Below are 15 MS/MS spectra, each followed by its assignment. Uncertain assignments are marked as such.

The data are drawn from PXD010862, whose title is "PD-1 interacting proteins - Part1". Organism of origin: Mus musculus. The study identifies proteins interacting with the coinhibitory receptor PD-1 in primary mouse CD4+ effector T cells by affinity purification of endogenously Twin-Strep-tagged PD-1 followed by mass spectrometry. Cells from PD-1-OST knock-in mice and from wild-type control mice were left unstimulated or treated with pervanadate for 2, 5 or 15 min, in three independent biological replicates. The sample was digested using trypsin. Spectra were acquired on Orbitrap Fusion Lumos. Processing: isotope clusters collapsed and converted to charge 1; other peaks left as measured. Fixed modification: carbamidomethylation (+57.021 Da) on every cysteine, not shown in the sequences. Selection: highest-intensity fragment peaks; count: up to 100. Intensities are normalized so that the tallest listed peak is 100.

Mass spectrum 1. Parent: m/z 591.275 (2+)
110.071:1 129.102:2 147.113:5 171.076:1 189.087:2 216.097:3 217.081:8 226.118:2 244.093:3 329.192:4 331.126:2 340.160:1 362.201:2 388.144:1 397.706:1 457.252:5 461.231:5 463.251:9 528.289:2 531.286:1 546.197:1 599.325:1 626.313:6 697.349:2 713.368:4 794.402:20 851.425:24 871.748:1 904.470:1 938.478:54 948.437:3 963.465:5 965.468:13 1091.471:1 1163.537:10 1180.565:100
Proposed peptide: TDNGPAYTSQK
Estimated probability: 0.99
Fragment assignments: [(851.425, "y(8)"), (794.402, "y(7)"), (965.468, "y(9)"), (463.251, "y(4)"), (217.081, "b(2)"), (626.313, "y(5)"), (147.113, "y(1)"), (948.437, "y(9)-NH3"), (129.102, "y(1)-H2O"), (226.118, "int(GPA)"), (189.087, "a(2)"), (331.126, "b(3)"), (697.349, "y(6)"), (362.201, "y(3)"), (340.160, "int(NGPA)"), (388.144, "b(4)"), (397.706, "y(7)²⁺")]

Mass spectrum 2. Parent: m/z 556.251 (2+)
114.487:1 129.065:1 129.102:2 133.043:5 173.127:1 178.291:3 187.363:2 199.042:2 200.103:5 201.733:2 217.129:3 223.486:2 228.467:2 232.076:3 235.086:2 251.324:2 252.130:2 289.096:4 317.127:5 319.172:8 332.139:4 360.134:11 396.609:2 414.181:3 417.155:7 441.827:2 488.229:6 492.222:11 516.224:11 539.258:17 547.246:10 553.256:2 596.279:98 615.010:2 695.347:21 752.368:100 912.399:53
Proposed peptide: EETGVSM[Oxidation]SQK
Estimated probability: 0.60
Fragment assignments: [(752.368, "y(7)"), (596.279, "y(5)"), (695.347, "y(6)"), (492.222, "y(4)-NH3"), (516.224, "b(5)"), (360.134, "b(3)"), (547.246, "precursor-H2O²⁺"), (417.155, "b(4)"), (332.139, "a(3)"), (129.102, "y(1)-H2O")]

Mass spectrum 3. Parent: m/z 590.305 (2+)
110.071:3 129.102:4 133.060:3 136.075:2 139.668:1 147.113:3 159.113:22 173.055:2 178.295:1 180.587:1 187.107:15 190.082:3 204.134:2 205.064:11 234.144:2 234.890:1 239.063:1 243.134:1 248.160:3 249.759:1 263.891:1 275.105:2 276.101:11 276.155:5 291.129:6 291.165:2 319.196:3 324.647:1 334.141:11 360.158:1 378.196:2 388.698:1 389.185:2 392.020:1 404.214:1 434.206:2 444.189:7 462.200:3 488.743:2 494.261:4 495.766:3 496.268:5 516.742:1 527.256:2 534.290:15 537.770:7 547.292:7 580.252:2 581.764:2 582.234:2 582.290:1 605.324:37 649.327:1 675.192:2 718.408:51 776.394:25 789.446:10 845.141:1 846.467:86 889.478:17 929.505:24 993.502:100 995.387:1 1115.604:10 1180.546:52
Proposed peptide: SVM[Oxidation]GALASQATK
Estimated probability: 0.99
Protein match: 26S proteasome non-ATPase regulatory subunit 4 (Psmd4, O35226)
Fragment assignments: [(993.502, "y(10)"), (846.467, "y(9)"), (718.408, "y(7)"), (605.324, "y(6)"), (929.505, "y(10)-CH4SO"), (159.113, "a(2)"), (534.290, "y(5)"), (187.107, "b(2)"), (334.141, "b(3)"), (276.101, "int(M[Oxidation]GA)"), (205.064, "int(M[Oxidation]G)"), (789.446, "y(8)"), (444.189, "b(5)-H2O"), (129.102, "y(1)-H2O"), (319.196, "y(3)"), (147.113, "y(1)"), (462.200, "b(5)"), (248.160, "y(2)"), (434.206, "a(5)"), (488.743, "y(10)-NH3²⁺"), (389.185, "int(M[Oxidation]GAL)")]

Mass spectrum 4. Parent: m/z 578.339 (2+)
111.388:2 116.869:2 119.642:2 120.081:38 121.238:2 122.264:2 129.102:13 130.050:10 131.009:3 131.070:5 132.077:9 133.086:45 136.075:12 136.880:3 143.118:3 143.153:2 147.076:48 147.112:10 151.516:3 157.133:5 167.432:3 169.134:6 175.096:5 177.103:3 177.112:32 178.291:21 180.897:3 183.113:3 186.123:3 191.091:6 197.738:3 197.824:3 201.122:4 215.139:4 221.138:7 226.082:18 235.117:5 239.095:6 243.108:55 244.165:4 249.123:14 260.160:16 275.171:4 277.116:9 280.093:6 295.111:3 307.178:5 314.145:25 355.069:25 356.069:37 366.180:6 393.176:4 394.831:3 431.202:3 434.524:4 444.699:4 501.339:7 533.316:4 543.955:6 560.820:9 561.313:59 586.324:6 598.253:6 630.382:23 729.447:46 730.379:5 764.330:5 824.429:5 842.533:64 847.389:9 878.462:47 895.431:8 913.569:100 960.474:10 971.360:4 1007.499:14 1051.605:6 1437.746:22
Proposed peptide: NQALVELLQK
Estimated probability: 0.99
Protein match: Rho guanine nucleotide exchange factor 2 (Arhgef2, Q60875)
Fragment assignments: [(913.569, "y(8)"), (842.533, "y(7)"), (243.108, "b(2)"), (729.447, "y(6)"), (314.145, "b(3)"), (630.382, "y(5)"), (226.082, "b(2)-NH3"), (129.102, "y(1)-H2O"), (147.112, "y(1)"), (501.339, "y(4)"), (307.178, "y(5)-NH3²⁺"), (275.171, "y(2)")]

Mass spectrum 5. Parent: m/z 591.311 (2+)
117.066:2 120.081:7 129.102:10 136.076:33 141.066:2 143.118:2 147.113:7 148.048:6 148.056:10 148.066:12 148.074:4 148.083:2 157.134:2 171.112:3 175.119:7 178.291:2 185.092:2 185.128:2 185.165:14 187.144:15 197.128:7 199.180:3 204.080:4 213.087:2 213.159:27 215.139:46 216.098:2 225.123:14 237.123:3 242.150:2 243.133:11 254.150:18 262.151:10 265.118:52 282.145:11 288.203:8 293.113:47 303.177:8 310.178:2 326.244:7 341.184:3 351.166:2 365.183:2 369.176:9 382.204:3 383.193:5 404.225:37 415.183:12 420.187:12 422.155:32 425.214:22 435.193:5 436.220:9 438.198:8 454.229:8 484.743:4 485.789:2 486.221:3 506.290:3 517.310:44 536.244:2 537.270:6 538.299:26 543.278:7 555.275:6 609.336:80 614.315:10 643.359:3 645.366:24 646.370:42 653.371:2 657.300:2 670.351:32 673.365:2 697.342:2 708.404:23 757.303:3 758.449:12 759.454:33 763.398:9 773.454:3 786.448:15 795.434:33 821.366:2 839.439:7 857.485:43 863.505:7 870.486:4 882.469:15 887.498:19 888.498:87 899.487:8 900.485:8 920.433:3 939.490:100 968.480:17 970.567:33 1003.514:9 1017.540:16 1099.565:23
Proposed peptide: ELGSSVALYSR
Estimated probability: 0.99
Protein match: Heat shock protein 75 kDa, mitochondrial (Trap1, Q9CQN1)
Fragment assignments: [(939.490, "y(9)"), (609.336, "y(5)"), (215.139, "a(2)"), (795.434, "y(7)"), (136.076, "immonium Y"), (538.299, "y(4)"), (708.404, "y(6)"), (425.214, "y(3)"), (882.469, "y(8)"), (225.123, "b(2)-H2O"), (282.145, "b(3)-H2O"), (243.133, "b(2)"), (262.151, "y(2)"), (369.176, "b(4)-H2O"), (175.119, "y(1)"), (555.275, "b(6)-H2O")]

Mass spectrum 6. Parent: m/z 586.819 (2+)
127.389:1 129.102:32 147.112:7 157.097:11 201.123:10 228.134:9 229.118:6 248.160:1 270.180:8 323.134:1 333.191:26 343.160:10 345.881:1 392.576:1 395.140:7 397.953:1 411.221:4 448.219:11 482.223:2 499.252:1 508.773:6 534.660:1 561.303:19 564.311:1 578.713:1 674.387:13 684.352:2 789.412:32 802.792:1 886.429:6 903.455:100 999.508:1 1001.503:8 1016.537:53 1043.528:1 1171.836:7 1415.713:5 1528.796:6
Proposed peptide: GVINDILDWK
Estimated probability: 0.99
Protein match: Acetyl-CoA carboxylase 1 (Acaca, Q5SWU9)
Fragment assignments: [(903.455, "y(7)"), (1016.537, "y(8)"), (129.102, "a(2)"), (789.412, "y(6)"), (333.191, "y(2)"), (561.303, "y(4)"), (674.387, "y(5)"), (157.097, "b(2)"), (448.219, "y(3)"), (343.160, "int(IND)"), (201.123, "int(DI-CO)"), (228.134, "int(IN)"), (270.180, "b(3)"), (147.112, "y(1)"), (508.773, "y(8)²⁺"), (886.429, "y(7)-NH3"), (229.118, "int(DI)"), (482.223, "b(5)-NH3"), (499.252, "b(5)"), (999.508, "y(8)-NH3")]

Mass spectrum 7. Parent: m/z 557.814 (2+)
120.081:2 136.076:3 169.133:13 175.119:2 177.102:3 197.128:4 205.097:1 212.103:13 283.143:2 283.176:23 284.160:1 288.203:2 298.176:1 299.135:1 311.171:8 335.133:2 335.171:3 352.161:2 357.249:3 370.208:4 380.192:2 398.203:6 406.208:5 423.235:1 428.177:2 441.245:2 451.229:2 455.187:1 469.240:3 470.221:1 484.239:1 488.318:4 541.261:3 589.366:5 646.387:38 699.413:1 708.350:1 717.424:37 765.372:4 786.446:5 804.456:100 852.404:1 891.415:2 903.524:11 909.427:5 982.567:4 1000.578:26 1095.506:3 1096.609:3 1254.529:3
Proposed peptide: GGPVSAGTSILR
Estimated probability: 0.99
Fragment assignments: [(804.456, "y(8)"), (646.387, "y(6)"), (717.424, "y(7)"), (1000.578, "y(10)"), (283.176, "a(4)"), (169.133, "int(PV-CO)"), (212.103, "b(3)"), (903.524, "y(9)"), (311.171, "b(4)"), (398.203, "b(5)"), (786.446, "y(8)-H2O"), (589.366, "y(5)"), (982.567, "y(10)-H2O"), (197.128, "int(PV)"), (370.208, "a(5)"), (488.318, "y(4)"), (469.240, "b(6)"), (451.229, "b(6)-H2O"), (175.119, "y(1)"), (288.203, "y(2)"), (441.245, "a(6)"), (380.192, "b(5)-H2O"), (699.413, "y(7)-H2O"), (284.160, "int(PVS)")]

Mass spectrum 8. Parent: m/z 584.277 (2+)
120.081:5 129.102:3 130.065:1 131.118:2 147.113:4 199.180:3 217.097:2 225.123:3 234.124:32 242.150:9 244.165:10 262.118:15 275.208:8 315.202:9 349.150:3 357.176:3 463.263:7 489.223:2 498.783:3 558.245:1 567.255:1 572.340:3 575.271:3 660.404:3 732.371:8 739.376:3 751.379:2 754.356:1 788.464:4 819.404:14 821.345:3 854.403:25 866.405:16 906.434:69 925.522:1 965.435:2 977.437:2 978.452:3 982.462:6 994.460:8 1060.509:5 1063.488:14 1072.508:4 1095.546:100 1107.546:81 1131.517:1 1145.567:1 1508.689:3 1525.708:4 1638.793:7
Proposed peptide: NFSSCSAVAPK
Estimated probability: 0.99
Protein match: Keratin, type II cuticular Hb5 (Krt85, Q9Z2T6)
Fragment assignments: [(906.434, "y(9)"), (234.124, "a(2)"), (262.118, "b(2)"), (819.404, "y(8)"), (244.165, "y(2)"), (315.202, "y(3)"), (242.150, "int(AVA)"), (732.371, "y(7)"), (120.081, "immonium F"), (147.113, "y(1)"), (575.271, "precursor-H2O²⁺"), (572.340, "y(6)"), (349.150, "b(3)"), (129.102, "y(1)-H2O")]

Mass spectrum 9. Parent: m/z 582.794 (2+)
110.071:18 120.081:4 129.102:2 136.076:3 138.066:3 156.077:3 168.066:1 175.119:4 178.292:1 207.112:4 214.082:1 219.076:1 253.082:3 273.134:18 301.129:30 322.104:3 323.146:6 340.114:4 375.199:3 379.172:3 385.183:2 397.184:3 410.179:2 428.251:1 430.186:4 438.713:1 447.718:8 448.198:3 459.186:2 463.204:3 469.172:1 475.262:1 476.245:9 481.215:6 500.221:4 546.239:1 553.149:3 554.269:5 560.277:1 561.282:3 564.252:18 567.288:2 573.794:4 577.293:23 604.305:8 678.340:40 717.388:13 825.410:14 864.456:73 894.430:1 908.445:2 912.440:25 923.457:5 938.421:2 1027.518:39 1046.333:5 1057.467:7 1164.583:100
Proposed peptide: HYFIEVNSR
Estimated probability: 0.99
Fragment assignments: [(1164.583, "precursor"), (864.456, "y(7)"), (1027.518, "y(8)"), (301.129, "b(2)"), (273.134, "a(2)"), (110.071, "immonium H"), (717.388, "y(6)"), (604.305, "y(5)"), (430.186, "b(3)-H2O"), (573.794, "precursor-H2O²⁺"), (175.119, "y(1)"), (120.081, "immonium F"), (448.198, "b(3)"), (136.076, "immonium Y"), (561.282, "b(4)"), (475.262, "y(4)")]

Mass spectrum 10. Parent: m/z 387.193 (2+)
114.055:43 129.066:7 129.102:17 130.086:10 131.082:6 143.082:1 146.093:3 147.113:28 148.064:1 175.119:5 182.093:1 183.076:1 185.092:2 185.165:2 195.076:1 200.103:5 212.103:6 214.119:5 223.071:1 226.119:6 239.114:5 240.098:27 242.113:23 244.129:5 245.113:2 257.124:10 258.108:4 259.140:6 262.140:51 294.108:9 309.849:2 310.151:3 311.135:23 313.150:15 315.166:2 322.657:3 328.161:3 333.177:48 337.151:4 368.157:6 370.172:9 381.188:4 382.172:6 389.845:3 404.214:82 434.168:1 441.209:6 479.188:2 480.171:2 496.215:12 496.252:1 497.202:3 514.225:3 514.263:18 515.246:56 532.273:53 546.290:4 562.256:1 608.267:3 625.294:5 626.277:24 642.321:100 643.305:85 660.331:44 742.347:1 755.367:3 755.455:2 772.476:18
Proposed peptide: [Acetyl]-AQQAADK
Estimated probability: 0.95
Protein match: Myosin-9 (Myh9, Q8VDD5)
Fragment assignments: [(642.321, "y(6)-H2O"), (643.305, "y(6)-NH3"), (404.214, "y(4)"), (515.246, "y(5)-NH3"), (532.273, "y(5)"), (262.140, "y(2)"), (333.177, "y(3)"), (660.331, "y(6)"), (114.055, "b(1)"), (147.113, "y(1)"), (242.113, "b(2)"), (514.263, "y(5)-H2O"), (129.102, "y(1)-H2O"), (257.124, "int(QQ)"), (130.086, "y(1)-NH3"), (370.172, "b(3)"), (441.209, "b(4)"), (214.119, "a(2)"), (200.103, "int(QA)"), (244.129, "y(2)-H2O"), (258.108, "int(AAD)"), (328.161, "int(QQA)"), (315.166, "y(3)-H2O"), (245.113, "y(2)-NH3"), (143.082, "int(AA)")]

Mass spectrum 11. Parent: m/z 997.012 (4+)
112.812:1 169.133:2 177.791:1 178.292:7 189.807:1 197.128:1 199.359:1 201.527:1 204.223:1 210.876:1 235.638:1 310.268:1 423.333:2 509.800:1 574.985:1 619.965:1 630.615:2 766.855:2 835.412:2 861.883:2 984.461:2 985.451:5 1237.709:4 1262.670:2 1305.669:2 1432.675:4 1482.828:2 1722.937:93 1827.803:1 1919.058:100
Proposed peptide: FVPREEGPYEVEVTYDGVPVPGSPFPLEAVAPTKPSK
Estimated probability: 0.60
Fragment assignments: [(1919.058, "y(19)"), (1722.937, "y(17)"), (1432.675, "b(12)"), (1237.709, "y(12)"), (984.461, "b(17)²⁺"), (169.133, "int(VP-CO)"), (574.985, "y(17)³⁺"), (197.128, "int(VP)")]

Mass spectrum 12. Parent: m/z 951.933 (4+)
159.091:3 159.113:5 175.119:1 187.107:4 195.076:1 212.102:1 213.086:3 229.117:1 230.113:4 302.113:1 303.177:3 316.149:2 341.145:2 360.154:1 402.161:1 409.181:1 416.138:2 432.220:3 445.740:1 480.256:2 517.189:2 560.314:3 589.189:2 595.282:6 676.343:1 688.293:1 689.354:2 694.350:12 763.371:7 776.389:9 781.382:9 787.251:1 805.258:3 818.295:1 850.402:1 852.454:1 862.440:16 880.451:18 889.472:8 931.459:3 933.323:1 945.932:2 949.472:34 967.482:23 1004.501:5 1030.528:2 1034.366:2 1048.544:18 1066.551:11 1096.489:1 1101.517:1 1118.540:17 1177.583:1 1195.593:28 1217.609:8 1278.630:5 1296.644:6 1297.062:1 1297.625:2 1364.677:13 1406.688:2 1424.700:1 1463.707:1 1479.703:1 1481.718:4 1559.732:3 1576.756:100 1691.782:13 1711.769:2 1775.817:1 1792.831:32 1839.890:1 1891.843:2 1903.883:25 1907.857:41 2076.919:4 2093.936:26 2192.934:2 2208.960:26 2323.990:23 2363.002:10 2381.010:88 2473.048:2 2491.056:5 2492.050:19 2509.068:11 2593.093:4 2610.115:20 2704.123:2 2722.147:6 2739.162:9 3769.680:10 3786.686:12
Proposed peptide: SVVGHDVSVSVETQGDDWDTDPDFVNDISEKEQR
Estimated probability: 0.99
Protein match: Hematopoietic lineage cell-specific protein (Hcls1, P49710)
Fragment assignments: [(1576.756, "y(13)"), (2381.010, "y(20)"), (1907.857, "y(16)"), (949.472, "b(10)-H2O"), (1792.831, "y(15)"), (1195.593, "b(12)"), (2208.960, "y(18)"), (2093.936, "y(17)"), (967.482, "b(10)"), (2323.990, "y(19)"), (2610.115, "y(22)"), (2492.050, "y(21)-NH3"), (1048.544, "b(11)-H2O"), (880.451, "b(9)"), (1118.540, "y(9)"), (862.440, "b(9)-H2O"), (1364.677, "y(11)"), (1691.782, "y(14)"), (694.350, "b(7)"), (1066.551, "b(11)"), (2509.068, "y(21)"), (2363.002, "y(20)-H2O"), (776.389, "y(6)"), (781.382, "b(8)"), (2739.162, "y(23)"), (889.472, "y(7)"), (1217.609, "y(10)"), (763.371, "b(8)-H2O"), (1296.644, "b(13)"), (2722.147, "y(23)-NH3"), (595.282, "b(6)"), (2491.056, "y(21)-H2O"), (1278.630, "b(13)-H2O"), (1004.501, "y(8)"), (159.113, "a(2)"), (1481.718, "b(15)"), (230.113, "int(TQ)"), (2593.093, "y(22)-NH3"), (2076.919, "y(17)-NH3"), (187.107, "b(2)"), (303.177, "y(2)"), (1559.732, "y(13)-NH3"), (560.314, "y(4)"), (432.220, "y(3)"), (159.091, "immonium W"), (213.086, "int(DP)"), (416.138, "int(QGDD)"), (316.149, "int(SVE)"), (1711.769, "b(17)"), (480.256, "b(5)"), (689.354, "y(5)"), (1406.688, "b(14)-H2O"), (688.293, "int(PDFVND)"), (1424.700, "b(14)"), (1463.707, "b(15)-H2O"), (175.119, "y(1)"), (402.161, "int(TQGD)"), (409.181, "int(VGHD)"), (1177.583, "b(12)-H2O"), (229.117, "int(VE)"), (1775.817, "y(15)-NH3"), (302.113, "int(DW)"), (1101.517, "y(9)-NH3"), (360.154, "int(PDF)"), (676.343, "b(7)-H2O"), (1479.703, "y(12)"), (852.454, "a(9)"), (212.102, "int(TQ-H2O)")]

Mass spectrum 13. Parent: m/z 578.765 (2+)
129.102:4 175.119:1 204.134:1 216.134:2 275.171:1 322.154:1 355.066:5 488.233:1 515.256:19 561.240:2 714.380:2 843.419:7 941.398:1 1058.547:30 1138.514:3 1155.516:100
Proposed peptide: SKES[Phospho]LQEAGK
Estimated probability: 0.90
Protein match: Monocarboxylate transporter 1 (Slc16a1, P53986)
Fragment assignments: [(515.256, "y(5)-NH3"), (843.419, "y(8)-H3PO4"), (129.102, "y(1)-H2O"), (216.134, "b(2)"), (714.380, "y(7)-H3PO4"), (275.171, "y(3)"), (204.134, "y(2)"), (941.398, "y(8)")]

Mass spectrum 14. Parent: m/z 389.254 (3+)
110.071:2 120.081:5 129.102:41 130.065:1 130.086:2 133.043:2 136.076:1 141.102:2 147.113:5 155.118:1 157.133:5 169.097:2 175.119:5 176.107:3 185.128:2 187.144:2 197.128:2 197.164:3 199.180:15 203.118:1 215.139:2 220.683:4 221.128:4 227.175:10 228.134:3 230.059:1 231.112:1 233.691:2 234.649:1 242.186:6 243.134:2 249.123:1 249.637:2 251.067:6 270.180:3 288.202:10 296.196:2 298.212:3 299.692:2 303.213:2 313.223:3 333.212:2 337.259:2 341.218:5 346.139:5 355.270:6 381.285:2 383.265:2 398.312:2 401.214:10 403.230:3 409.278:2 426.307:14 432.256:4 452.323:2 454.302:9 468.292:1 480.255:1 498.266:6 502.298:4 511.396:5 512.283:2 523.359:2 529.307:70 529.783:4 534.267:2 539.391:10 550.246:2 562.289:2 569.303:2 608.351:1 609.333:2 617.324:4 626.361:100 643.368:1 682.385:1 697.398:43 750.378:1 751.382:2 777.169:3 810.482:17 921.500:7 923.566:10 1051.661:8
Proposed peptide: no confident match

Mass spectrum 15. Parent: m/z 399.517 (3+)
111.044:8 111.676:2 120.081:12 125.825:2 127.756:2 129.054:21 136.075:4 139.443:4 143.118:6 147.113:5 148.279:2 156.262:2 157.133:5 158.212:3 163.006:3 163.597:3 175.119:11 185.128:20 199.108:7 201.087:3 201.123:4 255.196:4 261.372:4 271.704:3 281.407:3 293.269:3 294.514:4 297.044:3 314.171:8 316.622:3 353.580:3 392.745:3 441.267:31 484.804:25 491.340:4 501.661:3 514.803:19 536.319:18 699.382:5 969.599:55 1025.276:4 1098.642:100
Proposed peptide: no reliable match